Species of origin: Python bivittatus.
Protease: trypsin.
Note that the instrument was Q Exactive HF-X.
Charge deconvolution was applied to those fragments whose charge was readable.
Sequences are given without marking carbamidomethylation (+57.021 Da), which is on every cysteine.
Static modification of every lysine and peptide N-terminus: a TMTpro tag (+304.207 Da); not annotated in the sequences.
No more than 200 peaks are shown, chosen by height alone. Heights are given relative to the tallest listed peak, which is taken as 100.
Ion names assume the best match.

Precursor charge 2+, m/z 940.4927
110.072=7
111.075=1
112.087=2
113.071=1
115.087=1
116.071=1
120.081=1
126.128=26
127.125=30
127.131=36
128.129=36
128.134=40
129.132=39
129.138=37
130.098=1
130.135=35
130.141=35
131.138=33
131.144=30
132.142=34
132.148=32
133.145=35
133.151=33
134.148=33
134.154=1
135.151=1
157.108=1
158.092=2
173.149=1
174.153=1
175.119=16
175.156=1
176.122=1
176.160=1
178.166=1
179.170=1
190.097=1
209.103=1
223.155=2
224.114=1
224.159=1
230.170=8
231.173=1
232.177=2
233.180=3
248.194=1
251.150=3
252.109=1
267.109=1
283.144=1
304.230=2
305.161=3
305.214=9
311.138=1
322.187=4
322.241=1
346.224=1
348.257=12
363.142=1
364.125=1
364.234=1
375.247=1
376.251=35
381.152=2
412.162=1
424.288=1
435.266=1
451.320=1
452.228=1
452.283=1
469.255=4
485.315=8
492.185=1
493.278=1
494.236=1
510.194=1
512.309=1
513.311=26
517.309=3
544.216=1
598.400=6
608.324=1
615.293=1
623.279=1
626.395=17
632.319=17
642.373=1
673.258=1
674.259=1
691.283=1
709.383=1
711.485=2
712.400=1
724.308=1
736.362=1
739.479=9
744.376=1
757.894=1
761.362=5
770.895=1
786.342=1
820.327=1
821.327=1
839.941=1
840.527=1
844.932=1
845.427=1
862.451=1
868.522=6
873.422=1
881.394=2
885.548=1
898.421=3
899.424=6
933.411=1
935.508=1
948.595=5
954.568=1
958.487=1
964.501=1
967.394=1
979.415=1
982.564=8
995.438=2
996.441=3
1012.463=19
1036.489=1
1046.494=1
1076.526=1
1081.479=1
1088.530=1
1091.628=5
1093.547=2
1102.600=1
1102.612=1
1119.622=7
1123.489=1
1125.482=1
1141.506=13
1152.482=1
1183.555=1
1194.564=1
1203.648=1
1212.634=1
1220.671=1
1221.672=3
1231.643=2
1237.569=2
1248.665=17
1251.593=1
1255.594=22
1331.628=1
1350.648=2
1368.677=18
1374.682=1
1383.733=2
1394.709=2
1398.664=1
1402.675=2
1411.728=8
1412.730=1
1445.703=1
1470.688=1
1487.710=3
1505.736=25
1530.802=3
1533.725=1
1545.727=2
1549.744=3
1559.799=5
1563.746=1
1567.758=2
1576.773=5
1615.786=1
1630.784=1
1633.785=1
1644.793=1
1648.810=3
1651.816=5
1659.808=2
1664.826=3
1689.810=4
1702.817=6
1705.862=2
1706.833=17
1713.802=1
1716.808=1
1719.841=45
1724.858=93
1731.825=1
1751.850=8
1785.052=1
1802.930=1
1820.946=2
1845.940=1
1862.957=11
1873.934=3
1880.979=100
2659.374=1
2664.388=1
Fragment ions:
175.119  y1 +R
322.187  y2 +F
469.255  y3 +F
632.319  y4 +Y
761.362  y5 +E
898.421  y6 +H
1012.463  y7 +N
1141.506  y8 +E
376.251  b1 +A
513.311  b2 +H
626.395  b3 +L
739.479  b4 +I
868.522  b5 +E
982.564  b6 +N
1119.622  b7 +H
1248.665  b8 +E
1411.728  b9 +Y
1705.862  b11 +FF
157.108  y1-H2O
158.092  y1-NH3
305.161  y2-NH3
452.228  y3-NH3
615.293  y4-NH3
881.394  y6-NH3
995.438  y7-NH3
1123.489  y8-H2O
1237.569  y9-NH3
1350.648  y10-NH3
1487.710  y11-NH3
1102.600  b7-NH3
1231.643  b8-NH3
1394.709  b9-NH3
770.895  b10-H2O²⁺
348.257  a1
485.315  a2
598.400  a3
711.485  a4
840.527  a5
954.568  a6
1091.628  a7
1220.671  a8
1383.733  a9
363.142  internal ENH-H2O
364.234  internal HLI
381.152  internal ENH
493.278  internal HLIE
494.236  internal IENH
510.194  internal ENHE
544.216  internal NHEY
110.072  imm(H)
112.087  imm(R-NH3)
120.081  imm(F)
305.214  whole tag
126.128  reporter ion
127.125  reporter ion
127.131  reporter ion
128.129  reporter ion
128.134  reporter ion
129.132  reporter ion
129.138  reporter ion
130.135  reporter ion
130.141  reporter ion
131.138  reporter ion
131.144  reporter ion
132.142  reporter ion
132.148  reporter ion
133.145  reporter ion
133.151  reporter ion
134.148  reporter ion
134.154  reporter ion
135.151  reporter ion
111.075  imm(H) isotope
176.122  y1 isotope
1412.730  b9 isotope
ID: AHLIENHEYFFR (0.99)
Elemental formula: C82[13C]7H127N21[15N]2O22
Error: +0.4 ppm
Explained intensity: 63%
Bonds covered: 11 of 11
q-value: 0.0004
Protein match: Titin (TTN, A0A9F5I8Y1)
Protein positions: 17357-17368
Organism: Python bivittatus
Order taken from the database: none